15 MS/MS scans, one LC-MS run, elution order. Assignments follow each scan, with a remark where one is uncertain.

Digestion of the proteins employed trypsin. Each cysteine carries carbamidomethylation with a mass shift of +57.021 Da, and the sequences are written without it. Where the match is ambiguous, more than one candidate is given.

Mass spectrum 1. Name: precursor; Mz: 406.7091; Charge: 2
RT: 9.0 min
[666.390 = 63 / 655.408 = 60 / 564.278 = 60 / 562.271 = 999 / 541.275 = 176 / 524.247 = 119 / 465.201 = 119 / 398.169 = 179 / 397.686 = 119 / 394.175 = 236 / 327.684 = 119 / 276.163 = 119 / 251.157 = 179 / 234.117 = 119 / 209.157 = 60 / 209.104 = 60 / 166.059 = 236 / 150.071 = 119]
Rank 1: IHPASCK
Estimated probability: 0.75
Alternatives: none close
Assigned peaks: b2 = 251.157, y3 = 394.175, y4 = 465.201, y5 = 562.271

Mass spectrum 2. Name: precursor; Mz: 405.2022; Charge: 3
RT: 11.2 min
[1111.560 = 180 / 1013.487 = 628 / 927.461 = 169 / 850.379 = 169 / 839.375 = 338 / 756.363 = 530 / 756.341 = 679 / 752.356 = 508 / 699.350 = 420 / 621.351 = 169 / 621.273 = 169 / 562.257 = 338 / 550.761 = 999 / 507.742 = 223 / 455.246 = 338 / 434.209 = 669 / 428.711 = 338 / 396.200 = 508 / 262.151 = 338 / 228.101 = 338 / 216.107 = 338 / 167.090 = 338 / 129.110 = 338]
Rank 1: LSSAVGHQGDSR
Estimated probability: 0.95
Alternatives: none close
Calculated monoisotopic mass: 1212.5847 Da
Mass error: +0.0 ppm
Backbone bonds with an ion: 6 of 11
Order not fixed by the main ion series: S3-V5, G6-H7, G9-D10, S11-R12
Assigned peaks: y2 = 262.151, y4 = 434.209, y11 2+ = 550.761, y5 = 562.257, y7 = 756.341, y10 = 1013.487

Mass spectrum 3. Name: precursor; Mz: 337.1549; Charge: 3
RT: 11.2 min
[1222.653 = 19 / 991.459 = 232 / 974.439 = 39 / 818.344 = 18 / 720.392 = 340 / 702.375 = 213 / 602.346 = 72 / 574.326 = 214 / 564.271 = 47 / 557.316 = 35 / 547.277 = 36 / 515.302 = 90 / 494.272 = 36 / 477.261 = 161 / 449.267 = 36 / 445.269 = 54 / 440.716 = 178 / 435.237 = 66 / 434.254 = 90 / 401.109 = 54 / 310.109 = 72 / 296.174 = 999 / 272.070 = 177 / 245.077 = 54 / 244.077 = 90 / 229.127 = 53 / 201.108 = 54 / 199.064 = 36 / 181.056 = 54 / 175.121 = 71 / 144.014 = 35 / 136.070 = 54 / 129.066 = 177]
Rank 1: ECEPYRR
Estimated probability: 0.95
Alternatives: none close
Calculated monoisotopic mass: 1008.4447 Da
Mass error: -1.8 ppm
Backbone bonds with an ion: 5 of 6
Order not fixed by the main ion series: Y5-R6
Assigned peaks: y1 = 175.121, b2-H2O = 272.070, y4 2+ = 296.174, b3-H2O = 401.109, y6 2+ = 440.716, y3-NH3 = 477.261, y3 = 494.272, y4-NH3 = 574.326, y5-H2O = 702.375, y5 = 720.392, b6-NH3 = 818.344

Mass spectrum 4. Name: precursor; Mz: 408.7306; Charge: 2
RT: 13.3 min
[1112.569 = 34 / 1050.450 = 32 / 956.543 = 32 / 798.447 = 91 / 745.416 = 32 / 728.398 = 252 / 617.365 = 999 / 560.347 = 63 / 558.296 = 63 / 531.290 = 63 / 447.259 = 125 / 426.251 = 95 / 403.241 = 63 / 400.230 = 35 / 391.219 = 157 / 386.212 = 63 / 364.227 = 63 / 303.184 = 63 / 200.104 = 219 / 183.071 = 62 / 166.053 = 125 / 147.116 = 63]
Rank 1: AQGLSNVK
Estimated probability: 0.95
Alternatives: none close
Calculated monoisotopic mass: 815.4501 Da
Mass error: -4.2 ppm
Backbone bonds with an ion: 5 of 7
Order not fixed by the main ion series: S5-V7
Assigned peaks: y1 = 147.116, b2 = 200.104, int QGLS = 386.212, precursor-NH3 2+ = 400.230, y4 = 447.259, y5 = 560.347, y6 = 617.365, y7-NH3 = 728.398, y7 = 745.416

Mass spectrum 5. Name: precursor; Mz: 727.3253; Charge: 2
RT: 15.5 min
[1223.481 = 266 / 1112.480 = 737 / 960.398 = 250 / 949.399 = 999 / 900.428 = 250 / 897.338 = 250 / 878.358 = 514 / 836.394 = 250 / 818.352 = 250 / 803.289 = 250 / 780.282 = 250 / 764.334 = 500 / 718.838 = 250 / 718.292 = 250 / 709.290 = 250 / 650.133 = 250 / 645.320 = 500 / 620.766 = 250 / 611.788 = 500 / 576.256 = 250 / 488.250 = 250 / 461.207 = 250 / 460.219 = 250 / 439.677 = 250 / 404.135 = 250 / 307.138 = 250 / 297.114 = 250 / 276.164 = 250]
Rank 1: VNQYANECAQEK
Estimated probability: 0.95
Alternatives: none close
Calculated monoisotopic mass: 1452.6303 Da
Mass error: +3.9 ppm
Backbone bonds with an ion: 6 of 11
Order not fixed by the main ion series: V1-N2, E7-Q10, E11-K12
Assigned peaks: y2 = 276.164, y7 2+ = 439.677, b5 = 576.256, y10 2+ = 620.766, precursor-H2O 2+ = 718.292, precursor-NH3 2+ = 718.838, y6 = 764.334, y7 = 878.358, y8 = 949.399, y9 = 1112.480, y10-NH3 = 1223.481

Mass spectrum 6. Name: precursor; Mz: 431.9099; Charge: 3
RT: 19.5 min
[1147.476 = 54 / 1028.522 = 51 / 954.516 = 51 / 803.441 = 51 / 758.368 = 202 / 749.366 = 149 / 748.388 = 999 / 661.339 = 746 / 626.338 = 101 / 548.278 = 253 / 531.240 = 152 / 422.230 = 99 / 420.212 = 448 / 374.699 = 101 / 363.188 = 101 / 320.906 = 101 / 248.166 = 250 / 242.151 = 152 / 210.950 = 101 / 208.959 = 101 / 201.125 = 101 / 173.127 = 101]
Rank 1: ILEVDQNHVVK
Estimated probability: 0.25
Alternatives: none close
Assigned peaks: y3 2+ = 173.127, y7 2+ = 420.212

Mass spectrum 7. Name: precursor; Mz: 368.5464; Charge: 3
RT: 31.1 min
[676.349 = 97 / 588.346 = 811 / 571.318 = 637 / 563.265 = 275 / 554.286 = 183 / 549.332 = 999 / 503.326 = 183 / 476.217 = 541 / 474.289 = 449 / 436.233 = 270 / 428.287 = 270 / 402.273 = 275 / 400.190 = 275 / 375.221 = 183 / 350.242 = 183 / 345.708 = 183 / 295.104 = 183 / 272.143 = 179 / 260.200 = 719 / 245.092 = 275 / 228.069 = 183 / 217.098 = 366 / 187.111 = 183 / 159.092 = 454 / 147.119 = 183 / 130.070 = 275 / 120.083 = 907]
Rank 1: DRQYLPALK
Estimated probability: 0.90
Alternatives: none close
Calculated monoisotopic mass: 1102.6135 Da
Mass error: +3.5 ppm
Backbone bonds with an ion: 6 of 8
Order not fixed by the main ion series: D1-R2, P6-A7
Assigned peaks: y1 = 147.119, y2 = 260.200, b2 = 272.143, b3 = 400.190, y4 = 428.287, b4 = 563.265, b5 = 676.349

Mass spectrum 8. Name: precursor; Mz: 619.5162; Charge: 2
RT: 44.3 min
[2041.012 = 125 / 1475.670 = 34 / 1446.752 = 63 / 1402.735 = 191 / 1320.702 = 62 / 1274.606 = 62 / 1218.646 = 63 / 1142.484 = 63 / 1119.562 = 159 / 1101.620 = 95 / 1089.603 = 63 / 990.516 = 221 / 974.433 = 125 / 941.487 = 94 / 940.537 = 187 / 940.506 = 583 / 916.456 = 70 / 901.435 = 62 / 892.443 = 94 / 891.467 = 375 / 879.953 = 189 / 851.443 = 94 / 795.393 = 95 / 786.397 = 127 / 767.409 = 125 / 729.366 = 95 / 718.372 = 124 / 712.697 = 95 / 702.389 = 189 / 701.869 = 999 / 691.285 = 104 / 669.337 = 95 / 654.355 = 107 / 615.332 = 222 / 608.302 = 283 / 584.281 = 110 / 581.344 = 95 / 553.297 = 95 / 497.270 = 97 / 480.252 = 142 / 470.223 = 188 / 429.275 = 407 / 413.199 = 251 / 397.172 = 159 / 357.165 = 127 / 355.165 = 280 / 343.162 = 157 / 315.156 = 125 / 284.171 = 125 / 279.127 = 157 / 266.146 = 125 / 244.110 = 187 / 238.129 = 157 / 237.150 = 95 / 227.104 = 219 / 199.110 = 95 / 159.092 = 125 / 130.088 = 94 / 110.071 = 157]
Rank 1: no peptide assigned

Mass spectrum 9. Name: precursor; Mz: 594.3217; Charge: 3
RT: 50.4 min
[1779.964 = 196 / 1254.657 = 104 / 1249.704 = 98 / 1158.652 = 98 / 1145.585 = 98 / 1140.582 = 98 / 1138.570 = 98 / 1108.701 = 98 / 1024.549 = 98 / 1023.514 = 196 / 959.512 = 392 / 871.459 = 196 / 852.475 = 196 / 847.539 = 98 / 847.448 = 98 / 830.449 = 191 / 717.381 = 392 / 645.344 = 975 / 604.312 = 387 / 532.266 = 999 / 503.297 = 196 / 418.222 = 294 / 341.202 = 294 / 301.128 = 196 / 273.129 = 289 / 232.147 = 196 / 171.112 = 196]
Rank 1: ASTLHLQTGNLLNWGR
Estimated probability: 0.90
Alternatives: none close
Calculated monoisotopic mass: 1779.9380 Da
Mass error: +2.9 ppm
Backbone bonds with an ion: 7 of 15
Order not fixed by the main ion series: A1-L6, Q7-T8, G9-N10, G15-R16
Assigned peaks: y2 = 232.147, int NW = 301.128, y3 = 418.222, y4 = 532.266, y5 = 645.344, b8 = 852.475, b10 = 1023.514, y10-H2O = 1140.582, y10 = 1158.652, b12 = 1249.704, y11-NH3 = 1254.657

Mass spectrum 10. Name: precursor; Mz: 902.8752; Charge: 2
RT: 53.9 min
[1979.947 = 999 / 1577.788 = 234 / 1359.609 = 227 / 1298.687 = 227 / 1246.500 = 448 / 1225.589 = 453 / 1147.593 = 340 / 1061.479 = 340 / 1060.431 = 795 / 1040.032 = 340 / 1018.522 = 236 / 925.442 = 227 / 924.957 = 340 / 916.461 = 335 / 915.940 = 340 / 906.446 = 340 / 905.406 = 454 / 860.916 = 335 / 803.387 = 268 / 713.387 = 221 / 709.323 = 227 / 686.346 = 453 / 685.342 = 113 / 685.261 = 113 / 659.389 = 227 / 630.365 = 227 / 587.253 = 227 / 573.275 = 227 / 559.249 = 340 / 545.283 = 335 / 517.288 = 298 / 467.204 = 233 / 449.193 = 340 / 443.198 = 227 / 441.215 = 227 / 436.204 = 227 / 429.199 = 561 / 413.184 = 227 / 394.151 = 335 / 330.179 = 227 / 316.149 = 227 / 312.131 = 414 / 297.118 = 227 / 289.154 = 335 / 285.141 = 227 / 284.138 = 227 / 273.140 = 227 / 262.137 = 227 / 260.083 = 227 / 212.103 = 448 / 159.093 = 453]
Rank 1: SDGWLWCGTTTDYDK
Estimated probability: 0.90
Alternatives: none close
Calculated monoisotopic mass: 1803.7410 Da
Mass error: -2.9 ppm
Backbone bonds with an ion: 5 of 14
Order not fixed by the main ion series: S1-G3, C7-Y13, D14-K15
Assigned peaks: imm W = 159.093, b3 = 260.083, y2 = 262.137, y7-H2O 2+ = 413.184, b5 = 559.249, y9 = 1060.431, y10 = 1246.500, y11 = 1359.609

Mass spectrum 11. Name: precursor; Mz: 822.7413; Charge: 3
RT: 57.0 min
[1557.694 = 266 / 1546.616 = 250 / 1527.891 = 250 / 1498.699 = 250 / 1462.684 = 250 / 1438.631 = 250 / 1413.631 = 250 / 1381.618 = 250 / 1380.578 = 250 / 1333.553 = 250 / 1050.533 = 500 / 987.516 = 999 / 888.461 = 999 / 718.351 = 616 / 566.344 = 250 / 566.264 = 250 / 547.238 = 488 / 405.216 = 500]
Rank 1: LLGDASVSFTDNCVVGIQANTER
Estimated probability: 0.60
Alternatives: none close
Assigned peaks: y3 = 405.216, y6 = 718.351, y8 = 888.461, y9 = 987.516, b13 = 1380.578, b14-NH3 = 1462.684

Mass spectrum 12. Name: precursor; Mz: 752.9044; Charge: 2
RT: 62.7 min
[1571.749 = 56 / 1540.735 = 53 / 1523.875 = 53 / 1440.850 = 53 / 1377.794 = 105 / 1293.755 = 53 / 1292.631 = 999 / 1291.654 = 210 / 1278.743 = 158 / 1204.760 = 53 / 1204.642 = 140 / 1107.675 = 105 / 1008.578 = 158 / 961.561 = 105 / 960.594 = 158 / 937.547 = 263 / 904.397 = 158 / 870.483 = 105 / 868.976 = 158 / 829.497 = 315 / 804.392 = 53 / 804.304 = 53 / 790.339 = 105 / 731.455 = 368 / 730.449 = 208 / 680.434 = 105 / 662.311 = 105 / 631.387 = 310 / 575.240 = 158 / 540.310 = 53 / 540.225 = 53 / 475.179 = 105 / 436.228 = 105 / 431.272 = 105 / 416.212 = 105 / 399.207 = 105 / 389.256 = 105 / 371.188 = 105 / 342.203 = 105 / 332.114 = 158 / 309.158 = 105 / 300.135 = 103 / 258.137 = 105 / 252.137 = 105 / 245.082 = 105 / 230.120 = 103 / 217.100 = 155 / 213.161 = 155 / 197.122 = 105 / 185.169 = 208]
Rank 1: no peptide assigned

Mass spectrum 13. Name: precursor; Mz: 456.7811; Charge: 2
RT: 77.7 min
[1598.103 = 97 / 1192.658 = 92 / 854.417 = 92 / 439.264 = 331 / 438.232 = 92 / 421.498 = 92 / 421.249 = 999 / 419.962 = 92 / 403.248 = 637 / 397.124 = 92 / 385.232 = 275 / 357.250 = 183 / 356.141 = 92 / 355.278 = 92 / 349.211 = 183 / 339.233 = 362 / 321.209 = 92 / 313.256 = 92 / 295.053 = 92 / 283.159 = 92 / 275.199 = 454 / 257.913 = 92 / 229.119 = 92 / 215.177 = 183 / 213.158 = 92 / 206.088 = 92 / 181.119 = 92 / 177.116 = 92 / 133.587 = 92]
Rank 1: none found

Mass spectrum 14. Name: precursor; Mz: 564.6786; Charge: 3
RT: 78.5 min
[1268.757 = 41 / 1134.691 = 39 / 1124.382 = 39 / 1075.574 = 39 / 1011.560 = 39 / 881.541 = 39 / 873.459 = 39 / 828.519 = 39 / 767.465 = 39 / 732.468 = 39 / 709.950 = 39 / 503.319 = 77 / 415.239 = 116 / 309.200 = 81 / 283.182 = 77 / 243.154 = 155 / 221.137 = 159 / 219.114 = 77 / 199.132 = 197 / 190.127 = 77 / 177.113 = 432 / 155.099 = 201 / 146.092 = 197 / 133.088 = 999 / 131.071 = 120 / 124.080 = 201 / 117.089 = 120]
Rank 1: none found

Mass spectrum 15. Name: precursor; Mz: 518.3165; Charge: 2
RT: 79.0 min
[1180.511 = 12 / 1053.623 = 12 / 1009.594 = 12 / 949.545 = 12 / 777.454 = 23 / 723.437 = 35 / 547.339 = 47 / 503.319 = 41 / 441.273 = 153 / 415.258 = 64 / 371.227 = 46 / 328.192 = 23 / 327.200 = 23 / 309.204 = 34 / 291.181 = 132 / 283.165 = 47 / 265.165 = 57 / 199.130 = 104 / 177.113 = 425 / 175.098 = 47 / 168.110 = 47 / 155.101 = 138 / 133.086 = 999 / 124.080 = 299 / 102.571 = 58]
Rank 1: no peptide assigned